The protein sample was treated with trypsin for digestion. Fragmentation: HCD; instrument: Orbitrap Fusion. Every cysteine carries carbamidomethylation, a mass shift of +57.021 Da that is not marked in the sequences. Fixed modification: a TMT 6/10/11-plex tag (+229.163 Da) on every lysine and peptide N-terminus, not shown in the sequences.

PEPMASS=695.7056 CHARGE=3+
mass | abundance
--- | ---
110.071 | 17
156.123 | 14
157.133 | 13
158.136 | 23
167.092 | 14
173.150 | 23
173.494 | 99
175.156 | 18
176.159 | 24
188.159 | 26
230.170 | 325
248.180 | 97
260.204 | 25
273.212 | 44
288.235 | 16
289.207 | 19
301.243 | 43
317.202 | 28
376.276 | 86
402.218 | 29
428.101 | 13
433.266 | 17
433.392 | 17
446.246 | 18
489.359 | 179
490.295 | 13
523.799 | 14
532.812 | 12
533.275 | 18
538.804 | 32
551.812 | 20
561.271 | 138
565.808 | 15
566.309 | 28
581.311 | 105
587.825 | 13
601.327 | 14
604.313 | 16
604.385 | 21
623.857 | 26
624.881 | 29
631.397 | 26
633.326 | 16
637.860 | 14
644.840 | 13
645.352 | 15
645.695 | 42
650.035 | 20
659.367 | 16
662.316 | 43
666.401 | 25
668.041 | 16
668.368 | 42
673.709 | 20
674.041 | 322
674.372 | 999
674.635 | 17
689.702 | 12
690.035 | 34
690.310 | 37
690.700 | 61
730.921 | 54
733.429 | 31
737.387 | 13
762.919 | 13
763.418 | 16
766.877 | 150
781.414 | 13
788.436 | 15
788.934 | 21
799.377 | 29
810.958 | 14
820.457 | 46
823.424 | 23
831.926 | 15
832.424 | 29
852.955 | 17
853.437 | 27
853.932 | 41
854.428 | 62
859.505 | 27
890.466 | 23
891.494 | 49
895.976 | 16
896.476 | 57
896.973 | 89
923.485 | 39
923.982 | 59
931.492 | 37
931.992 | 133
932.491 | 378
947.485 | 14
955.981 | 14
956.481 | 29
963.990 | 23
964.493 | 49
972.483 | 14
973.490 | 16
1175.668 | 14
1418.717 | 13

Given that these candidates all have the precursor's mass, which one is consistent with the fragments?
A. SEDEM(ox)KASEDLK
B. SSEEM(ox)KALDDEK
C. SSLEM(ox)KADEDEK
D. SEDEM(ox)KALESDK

A fits best. b and y ion matches: 13 for A, 4 for B, 2 for C and 10 for D.

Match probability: 0.99
Identified fragments: 230.170 is tag ion, 289.207 is a1, 317.202 is b1, 376.276 is y1, 402.218 is y5-NH3++, 446.246 is b2, 489.359 is y2, 533.275 is a3, 561.271 is b3, 604.385 is y3, 624.881 is y7++, 633.326 is b7++, 662.316 is a4, 674.372 is parent-CH4SO+++, 689.702 is parent-H2O+++, 690.035 is parent-NH3+++, 690.310 is b4, 730.921 is y9-CH4SO++, 733.429 is y4, 762.919 is y9++, 763.418 is y9++ isotope, 820.457 is y5, 891.494 is y6